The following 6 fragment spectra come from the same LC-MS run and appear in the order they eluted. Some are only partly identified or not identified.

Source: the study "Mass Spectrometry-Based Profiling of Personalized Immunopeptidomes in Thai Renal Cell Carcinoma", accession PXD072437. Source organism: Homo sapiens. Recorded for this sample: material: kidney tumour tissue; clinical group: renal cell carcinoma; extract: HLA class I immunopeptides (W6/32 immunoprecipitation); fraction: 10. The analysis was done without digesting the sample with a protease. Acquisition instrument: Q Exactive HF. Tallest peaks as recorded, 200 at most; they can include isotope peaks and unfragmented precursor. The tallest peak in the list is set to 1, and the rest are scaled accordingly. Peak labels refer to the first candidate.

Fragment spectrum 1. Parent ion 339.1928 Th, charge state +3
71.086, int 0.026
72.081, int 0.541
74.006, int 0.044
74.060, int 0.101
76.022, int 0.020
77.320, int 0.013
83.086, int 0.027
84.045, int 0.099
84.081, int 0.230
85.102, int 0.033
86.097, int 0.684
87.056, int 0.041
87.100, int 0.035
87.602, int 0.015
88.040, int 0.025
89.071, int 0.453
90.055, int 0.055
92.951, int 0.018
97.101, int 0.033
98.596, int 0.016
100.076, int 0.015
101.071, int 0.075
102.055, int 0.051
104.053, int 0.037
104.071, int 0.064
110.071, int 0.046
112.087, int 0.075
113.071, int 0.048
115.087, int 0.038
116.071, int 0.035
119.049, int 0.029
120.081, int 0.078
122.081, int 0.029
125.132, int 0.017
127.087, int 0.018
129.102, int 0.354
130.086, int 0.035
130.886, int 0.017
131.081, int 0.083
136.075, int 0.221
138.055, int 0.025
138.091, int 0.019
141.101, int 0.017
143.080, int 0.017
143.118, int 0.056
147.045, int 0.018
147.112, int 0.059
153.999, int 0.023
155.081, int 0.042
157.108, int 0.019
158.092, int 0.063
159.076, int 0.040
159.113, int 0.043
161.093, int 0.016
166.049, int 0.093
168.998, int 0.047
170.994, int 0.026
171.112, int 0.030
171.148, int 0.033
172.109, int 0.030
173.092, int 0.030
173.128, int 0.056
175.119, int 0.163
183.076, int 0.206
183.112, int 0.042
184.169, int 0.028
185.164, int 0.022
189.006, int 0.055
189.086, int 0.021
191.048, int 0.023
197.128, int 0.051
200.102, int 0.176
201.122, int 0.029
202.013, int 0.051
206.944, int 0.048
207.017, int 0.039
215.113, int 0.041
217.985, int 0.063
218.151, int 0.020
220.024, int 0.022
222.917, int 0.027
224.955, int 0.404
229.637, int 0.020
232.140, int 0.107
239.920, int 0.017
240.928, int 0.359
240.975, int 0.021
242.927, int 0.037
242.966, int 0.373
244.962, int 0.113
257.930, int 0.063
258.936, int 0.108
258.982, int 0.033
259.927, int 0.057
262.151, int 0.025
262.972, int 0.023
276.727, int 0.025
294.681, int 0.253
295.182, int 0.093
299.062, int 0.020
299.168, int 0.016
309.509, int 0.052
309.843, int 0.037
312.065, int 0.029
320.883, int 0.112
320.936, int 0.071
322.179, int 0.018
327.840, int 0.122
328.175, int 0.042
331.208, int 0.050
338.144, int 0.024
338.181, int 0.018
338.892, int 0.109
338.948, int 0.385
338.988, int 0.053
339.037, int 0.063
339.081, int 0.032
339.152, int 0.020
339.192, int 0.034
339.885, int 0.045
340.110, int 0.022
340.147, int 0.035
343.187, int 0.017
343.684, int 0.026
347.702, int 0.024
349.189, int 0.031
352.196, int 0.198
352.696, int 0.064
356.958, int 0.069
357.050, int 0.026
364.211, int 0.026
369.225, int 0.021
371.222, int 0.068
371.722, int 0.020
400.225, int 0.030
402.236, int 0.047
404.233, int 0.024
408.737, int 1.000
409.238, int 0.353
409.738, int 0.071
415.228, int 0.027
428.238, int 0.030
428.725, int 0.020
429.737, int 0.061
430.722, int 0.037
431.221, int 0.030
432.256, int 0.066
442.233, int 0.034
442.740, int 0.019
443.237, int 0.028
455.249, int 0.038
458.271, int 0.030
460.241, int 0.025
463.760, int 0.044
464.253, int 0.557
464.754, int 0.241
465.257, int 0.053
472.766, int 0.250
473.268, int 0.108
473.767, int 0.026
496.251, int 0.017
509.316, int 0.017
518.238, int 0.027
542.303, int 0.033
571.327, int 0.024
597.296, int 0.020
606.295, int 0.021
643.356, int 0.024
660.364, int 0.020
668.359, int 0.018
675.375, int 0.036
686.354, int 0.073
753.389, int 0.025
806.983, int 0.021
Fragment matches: 175.12 is y1+ | 232.14 is y2+ | 331.21 is y3+ | 432.26 is y4+ | 294.68 is y5++ | 352.20 is y6++ | 408.74 is y7++ | 472.77 is y8++ | 200.10 is b2+ | 343.19 is b6++ | 157.11 is y1-H2O+ | 158.09 is y1-NH3+ | 215.11 is y2-NH3+ | 415.23 is y4-NH3+ | 571.33 is y5-NH3+ | 686.35 is y6-NH3+ | 343.68 is y6-NH3++ | 400.23 is y7-NH3++ | 463.76 is y8-H2O++ | 464.25 is y8-NH3++ | 183.08 is b2-NH3+ | 172.11 is a2+ | 339.19 is p+++ | 173.13 is int(TV-CO) | 183.11 is int(TV-H2O) | 201.12 is int(TV) | 72.08 is V immonium | 74.06 is T immonium | 84.05 is Q-NH3 immonium | 86.10 is L/I immonium | 88.04 is D immonium | 101.07 is Q immonium | 112.09 is R-NH3 immonium | 87.10 is L/I immonium isotope | 295.18 is y5++ isotope | 352.70 is y6++ isotope | 409.24 is y7++ isotope | 409.74 is y7++ 2nd isotope | 464.75 is y8-NH3++ isotope | 465.26 is y8-NH3++ 2nd isotope | 473.27 is y8++ isotope | 473.77 is y8++ 2nd isotope
Top hit: AQLDRTVGR
Reliability: 99%
Mass error: -0.5 ppm; Observed mass: 1014.557 Da

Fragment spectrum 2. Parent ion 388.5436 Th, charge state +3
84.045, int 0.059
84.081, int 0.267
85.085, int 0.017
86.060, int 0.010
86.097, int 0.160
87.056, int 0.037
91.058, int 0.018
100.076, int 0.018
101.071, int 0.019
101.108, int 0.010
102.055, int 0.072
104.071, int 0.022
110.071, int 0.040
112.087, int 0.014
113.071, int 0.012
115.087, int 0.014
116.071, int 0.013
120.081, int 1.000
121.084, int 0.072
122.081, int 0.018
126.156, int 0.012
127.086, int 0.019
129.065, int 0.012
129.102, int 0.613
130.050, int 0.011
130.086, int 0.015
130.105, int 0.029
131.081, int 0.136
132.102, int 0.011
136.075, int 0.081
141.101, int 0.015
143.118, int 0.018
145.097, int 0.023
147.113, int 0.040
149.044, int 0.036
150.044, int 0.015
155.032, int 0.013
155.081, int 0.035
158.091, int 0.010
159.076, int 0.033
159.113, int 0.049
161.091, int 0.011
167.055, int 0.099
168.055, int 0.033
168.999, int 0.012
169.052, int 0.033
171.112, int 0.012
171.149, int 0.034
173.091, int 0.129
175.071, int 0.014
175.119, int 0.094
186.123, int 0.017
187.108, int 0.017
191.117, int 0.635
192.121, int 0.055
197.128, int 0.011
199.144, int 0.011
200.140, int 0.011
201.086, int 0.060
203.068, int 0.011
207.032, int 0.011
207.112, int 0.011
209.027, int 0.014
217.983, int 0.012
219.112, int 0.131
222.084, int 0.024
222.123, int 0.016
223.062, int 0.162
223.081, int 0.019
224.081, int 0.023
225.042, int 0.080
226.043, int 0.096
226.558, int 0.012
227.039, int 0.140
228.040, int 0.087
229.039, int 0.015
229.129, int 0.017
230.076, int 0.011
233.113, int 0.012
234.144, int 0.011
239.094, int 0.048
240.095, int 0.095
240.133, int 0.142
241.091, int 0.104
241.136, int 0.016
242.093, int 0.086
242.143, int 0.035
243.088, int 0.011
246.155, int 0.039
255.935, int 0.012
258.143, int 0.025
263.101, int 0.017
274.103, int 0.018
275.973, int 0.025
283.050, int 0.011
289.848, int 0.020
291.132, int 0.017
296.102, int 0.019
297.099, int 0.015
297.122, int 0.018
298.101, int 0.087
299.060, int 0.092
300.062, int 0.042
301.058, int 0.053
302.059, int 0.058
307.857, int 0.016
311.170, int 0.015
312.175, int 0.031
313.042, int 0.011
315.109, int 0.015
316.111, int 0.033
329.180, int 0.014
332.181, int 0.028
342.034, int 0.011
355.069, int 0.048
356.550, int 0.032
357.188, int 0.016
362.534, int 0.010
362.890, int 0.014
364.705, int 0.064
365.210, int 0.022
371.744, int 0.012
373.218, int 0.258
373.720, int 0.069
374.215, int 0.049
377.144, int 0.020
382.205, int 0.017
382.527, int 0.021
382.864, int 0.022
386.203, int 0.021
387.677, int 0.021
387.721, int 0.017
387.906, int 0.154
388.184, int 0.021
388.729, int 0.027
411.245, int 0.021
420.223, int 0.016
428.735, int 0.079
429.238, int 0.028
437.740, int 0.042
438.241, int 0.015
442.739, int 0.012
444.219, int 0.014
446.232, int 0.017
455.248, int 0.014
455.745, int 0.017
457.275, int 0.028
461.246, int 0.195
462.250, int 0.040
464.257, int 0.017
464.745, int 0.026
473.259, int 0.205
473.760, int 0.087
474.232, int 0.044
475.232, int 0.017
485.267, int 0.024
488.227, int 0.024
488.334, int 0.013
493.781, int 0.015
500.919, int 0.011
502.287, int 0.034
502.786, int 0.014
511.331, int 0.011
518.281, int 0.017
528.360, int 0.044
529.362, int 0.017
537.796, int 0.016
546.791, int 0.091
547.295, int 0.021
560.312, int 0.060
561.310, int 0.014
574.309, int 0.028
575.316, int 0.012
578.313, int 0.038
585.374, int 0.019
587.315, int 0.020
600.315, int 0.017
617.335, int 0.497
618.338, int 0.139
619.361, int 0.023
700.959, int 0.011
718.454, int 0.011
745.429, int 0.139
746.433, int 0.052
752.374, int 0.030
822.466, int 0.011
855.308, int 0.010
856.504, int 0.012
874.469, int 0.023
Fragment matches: none made
Top hit: none found
Observed mass: 1162.609 Da

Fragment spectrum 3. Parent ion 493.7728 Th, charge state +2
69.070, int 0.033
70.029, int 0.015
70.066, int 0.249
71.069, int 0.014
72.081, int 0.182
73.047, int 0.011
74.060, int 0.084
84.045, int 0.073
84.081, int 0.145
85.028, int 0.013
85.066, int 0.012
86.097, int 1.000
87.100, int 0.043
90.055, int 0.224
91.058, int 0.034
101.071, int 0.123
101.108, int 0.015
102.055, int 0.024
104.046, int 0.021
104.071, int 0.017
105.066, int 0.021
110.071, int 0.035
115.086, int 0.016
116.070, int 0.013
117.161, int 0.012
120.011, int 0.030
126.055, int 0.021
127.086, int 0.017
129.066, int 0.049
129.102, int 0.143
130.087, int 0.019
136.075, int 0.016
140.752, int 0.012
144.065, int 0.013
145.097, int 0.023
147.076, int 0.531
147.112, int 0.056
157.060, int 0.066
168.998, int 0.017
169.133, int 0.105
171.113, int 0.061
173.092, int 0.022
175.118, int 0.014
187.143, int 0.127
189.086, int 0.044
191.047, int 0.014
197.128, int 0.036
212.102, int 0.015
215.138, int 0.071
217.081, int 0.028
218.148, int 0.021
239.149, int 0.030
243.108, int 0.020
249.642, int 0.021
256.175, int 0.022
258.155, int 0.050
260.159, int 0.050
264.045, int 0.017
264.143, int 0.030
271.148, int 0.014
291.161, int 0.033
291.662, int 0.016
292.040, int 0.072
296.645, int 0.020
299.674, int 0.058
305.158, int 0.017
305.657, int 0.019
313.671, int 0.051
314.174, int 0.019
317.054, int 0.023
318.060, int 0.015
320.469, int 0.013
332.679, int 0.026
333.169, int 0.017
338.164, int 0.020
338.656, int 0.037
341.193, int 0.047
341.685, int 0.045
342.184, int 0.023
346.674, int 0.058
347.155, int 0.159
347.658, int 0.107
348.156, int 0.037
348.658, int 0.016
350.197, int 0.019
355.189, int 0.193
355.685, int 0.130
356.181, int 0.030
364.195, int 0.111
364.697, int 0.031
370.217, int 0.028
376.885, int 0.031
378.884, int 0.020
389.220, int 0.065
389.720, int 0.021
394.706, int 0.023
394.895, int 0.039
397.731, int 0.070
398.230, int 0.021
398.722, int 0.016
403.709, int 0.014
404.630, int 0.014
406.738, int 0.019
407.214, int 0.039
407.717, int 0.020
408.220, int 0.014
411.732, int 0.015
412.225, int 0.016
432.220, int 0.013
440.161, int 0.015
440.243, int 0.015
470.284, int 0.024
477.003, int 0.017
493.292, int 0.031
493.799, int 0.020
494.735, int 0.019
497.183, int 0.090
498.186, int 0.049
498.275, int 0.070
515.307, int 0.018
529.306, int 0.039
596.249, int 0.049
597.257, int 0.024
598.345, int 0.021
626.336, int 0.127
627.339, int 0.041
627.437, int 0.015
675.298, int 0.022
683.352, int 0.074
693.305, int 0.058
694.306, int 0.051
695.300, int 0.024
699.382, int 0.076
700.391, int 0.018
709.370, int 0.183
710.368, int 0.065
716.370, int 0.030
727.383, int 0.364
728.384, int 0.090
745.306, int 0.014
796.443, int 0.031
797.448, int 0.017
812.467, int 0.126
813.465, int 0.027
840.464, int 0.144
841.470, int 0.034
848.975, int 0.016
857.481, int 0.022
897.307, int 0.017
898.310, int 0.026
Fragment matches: 90.06 is y1+ | 147.08 is y2+ | 260.16 is y3+ | 256.18 is b2+ | 370.22 is b3+ | 498.28 is b4+ | 249.64 is b4++ | 626.34 is b5+ | 313.67 is b5++ | 727.38 is b6+ | 364.20 is b6++ | 840.46 is b7+ | 129.07 is y2-H2O+ | 239.15 is b2-NH3+ | 305.16 is b5-NH3++ | 709.37 is b6-H2O+ | 355.19 is b6-H2O++ | 355.69 is b6-NH3++ | 411.73 is b7-H2O++ | 412.23 is b7-NH3++ | 440.24 is b8-H2O++ | 470.28 is a4+ | 699.38 is a6+ | 812.47 is a7+ | 171.11 is int(IG) | 187.14 is int(TI-CO) | 197.13 is int(TI-H2O) | 215.14 is int(TI) | 243.11 is int(NQ) | 271.15 is int(RN) | 72.08 is V immonium | 74.06 is T immonium | 84.05 is Q-NH3 immonium | 86.10 is L/I immonium | 101.07 is Q immonium | 87.10 is L/I immonium isotope | 91.06 is y1+ isotope | 314.17 is b5++ isotope | 364.70 is b6++ isotope | 627.34 is b5+ isotope | 700.39 is a6+ isotope | 710.37 is b6-H2O+ isotope | 728.38 is b6+ isotope | 813.47 is a7+ isotope | 841.47 is b7+ isotope
Top hit: VRNQQTIGA
Reliability: 90%
Mass error: +0.6 ppm; Organism: Homo sapiens; Observed mass: 985.531 Da

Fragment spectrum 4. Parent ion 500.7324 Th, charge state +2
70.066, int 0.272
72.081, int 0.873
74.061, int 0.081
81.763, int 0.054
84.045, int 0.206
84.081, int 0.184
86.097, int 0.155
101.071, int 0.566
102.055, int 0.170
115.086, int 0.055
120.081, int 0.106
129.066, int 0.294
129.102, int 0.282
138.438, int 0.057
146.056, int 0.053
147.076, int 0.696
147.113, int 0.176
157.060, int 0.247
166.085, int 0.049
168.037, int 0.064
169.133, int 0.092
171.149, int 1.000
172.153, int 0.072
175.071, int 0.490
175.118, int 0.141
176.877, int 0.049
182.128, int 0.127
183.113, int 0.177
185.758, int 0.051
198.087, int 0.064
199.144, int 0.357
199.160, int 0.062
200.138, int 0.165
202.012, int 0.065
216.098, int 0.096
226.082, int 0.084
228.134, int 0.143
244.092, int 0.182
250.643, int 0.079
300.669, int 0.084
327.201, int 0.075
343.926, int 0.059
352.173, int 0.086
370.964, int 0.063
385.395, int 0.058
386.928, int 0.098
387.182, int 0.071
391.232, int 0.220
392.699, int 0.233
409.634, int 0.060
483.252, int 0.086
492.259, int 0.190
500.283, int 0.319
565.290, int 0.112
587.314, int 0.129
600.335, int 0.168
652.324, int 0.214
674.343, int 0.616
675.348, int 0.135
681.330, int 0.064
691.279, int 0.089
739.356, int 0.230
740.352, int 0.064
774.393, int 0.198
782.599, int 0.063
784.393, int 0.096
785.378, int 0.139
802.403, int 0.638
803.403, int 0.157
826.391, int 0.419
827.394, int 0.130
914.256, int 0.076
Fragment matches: 147.11 is y1+ | 391.23 is y3+ | 565.29 is y5+ | 652.32 is y6+ | 739.36 is y7+ | 826.39 is y8+ | 175.07 is b2+ | 129.10 is y1-H2O+ | 157.06 is b2-H2O+ | 244.09 is b3-H2O+ | 147.08 is a2+ | 70.07 is P immonium | 84.08 is K-NH3 immonium | 120.08 is F immonium | 827.39 is y8+ isotope
Top hit: SSSSSSSPFK
Reliability: 95%
Mass error: -0.7 ppm; Organism: Homo sapiens; Observed mass: 999.450 Da

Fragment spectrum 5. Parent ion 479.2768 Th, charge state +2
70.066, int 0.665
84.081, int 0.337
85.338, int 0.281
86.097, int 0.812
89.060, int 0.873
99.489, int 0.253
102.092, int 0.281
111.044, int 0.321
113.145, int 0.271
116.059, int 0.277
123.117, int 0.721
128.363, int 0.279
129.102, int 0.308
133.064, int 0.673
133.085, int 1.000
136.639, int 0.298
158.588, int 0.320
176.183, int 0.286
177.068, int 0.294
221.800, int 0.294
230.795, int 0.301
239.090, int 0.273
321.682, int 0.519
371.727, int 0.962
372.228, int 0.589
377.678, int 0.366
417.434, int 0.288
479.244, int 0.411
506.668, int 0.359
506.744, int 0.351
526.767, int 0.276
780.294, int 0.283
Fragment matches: none made
Top hit: no peptide assigned
Observed mass: 956.539 Da

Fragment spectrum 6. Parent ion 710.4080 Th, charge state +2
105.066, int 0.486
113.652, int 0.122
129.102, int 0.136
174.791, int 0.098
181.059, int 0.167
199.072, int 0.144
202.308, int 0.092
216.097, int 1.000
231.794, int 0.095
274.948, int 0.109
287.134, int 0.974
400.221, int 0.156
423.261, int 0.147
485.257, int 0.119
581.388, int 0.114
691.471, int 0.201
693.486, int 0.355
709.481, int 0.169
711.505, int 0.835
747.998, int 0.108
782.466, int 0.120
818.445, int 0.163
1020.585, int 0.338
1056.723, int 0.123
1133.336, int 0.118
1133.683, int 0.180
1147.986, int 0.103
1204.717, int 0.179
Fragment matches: 423.26 is y3+ | 1020.59 is y8+ | 1133.68 is y9+ | 1204.72 is y10+ | 216.10 is b2+ | 287.13 is b3+ | 400.22 is b4+ | 129.10 is y1-H2O+ | 199.07 is b2-NH3+ | 485.26 is int(LIEE)
Top hit: SQALIEELLLYK
Reliability: 90%
Mass error: -0.4 ppm; Organism: Homo sapiens; Observed mass: 1418.801 Da